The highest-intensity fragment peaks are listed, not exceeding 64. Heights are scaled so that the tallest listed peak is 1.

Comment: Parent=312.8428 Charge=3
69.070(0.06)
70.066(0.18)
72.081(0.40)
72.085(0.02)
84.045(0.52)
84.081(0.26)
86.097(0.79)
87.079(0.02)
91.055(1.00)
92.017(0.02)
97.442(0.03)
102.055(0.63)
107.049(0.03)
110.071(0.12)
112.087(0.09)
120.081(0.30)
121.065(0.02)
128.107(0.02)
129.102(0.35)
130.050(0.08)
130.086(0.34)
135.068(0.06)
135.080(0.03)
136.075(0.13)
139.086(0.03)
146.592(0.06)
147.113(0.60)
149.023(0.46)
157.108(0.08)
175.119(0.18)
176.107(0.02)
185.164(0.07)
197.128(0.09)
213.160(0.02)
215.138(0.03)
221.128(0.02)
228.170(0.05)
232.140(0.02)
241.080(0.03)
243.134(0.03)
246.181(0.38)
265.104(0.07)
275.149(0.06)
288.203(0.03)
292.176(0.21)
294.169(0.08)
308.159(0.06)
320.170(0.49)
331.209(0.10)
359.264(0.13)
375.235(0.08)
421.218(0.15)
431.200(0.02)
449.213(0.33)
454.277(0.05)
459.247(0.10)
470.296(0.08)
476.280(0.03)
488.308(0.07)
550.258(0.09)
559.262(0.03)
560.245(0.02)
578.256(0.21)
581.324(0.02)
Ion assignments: 147.113 (y(1)); 246.181 (y(2)); 359.264 (y(3)); 488.308 (y(4)); 320.170 (b(2)); 449.213 (b(3)); 578.256 (b(4)); 129.102 (y(1)-H2O); 130.086 (y(1)-NH3); 228.170 (y(2)-H2O); 470.296 (y(4)-H2O); 431.200 (b(3)-H2O); 560.245 (b(4)-H2O); 292.176 (a(2)); 421.218 (a(3)); 550.258 (a(4)); 185.164 (int IV-CO); 213.160 (int IV); 215.138 (int EI-CO); 243.134 (int EI); 72.081 (immonium V); 84.045 (immonium E-H2O); 84.081 (immonium K-NH3); 86.097 (immonium L/I); 102.055 (immonium E); 112.087 (immonium R-NH3); 136.075 (immonium Y)
Assignment: RYEEIVK
Reliability: 99%
Elemental formula: C42H69N11O13
Precursor error: -1.1 ppm
From protein: Elongation factor 1-alpha 1 (Eef1a1, P10126)
Residues: 166-172
Species: Mus musculus
Observed mass: 935.507 Da
Order taken from the database: R1-Y2

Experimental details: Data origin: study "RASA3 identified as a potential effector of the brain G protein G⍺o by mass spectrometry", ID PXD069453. Sample organism: Mus musculus. Sample conditions: material: whole brain lysate immunoprecipitate; treatment: control IgG IP; extract: gel plug in-gel tryptic digest. Proteolysis was carried out with trypsin. Run on Q Exactive Plus.